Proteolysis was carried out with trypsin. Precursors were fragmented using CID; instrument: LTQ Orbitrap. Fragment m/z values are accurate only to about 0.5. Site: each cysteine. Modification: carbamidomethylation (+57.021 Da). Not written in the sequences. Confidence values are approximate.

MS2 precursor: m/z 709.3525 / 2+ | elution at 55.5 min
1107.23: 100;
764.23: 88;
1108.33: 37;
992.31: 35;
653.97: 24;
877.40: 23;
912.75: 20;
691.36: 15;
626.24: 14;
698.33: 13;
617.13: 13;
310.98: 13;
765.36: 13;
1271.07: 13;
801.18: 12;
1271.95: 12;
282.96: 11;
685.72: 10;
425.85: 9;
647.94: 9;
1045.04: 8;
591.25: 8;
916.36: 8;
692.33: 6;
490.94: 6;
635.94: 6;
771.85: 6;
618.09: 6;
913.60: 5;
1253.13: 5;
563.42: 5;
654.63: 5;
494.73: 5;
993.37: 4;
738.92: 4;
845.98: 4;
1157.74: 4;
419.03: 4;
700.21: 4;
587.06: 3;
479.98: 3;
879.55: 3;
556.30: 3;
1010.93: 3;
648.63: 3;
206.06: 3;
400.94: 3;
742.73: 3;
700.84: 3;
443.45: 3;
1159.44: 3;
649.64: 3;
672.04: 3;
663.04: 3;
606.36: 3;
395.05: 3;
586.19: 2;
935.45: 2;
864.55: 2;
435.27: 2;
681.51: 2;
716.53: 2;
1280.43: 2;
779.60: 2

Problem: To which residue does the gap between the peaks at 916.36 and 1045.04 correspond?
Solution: The spacing comes out at 128.68. That corresponds to glutamate (E), residue mass 129.04.

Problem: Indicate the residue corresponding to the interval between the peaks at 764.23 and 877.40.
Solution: The spacing comes out at 113.17. That corresponds to leucine or isoleucine (L/I), residue mass 113.08.

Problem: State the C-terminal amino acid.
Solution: Residue: lysine (K).

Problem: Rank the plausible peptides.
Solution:
1) FYDDIFDELLK: 0.99

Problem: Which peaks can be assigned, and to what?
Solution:
- y5, 617.13
- y6, 764.23
- y7, 877.40
- y8, 992.31
- y9, 1107.23
- b2, 310.98
- b3, 425.85
- b5, 653.97
- b6, 801.18
- b7, 916.36
- b8, 1045.04
- a2, 282.96
- prec-H2O 2+, 700.21
- y5 iso1, 618.09
- y6 iso1, 765.36
- y8 iso1, 993.37
- y9 iso1, 1108.33

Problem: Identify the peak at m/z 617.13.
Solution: m/z 617.13 = y5; the last 5 residues (DELLK), charge 1+.

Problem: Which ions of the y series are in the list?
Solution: y5, y6, y7, y8 and y9.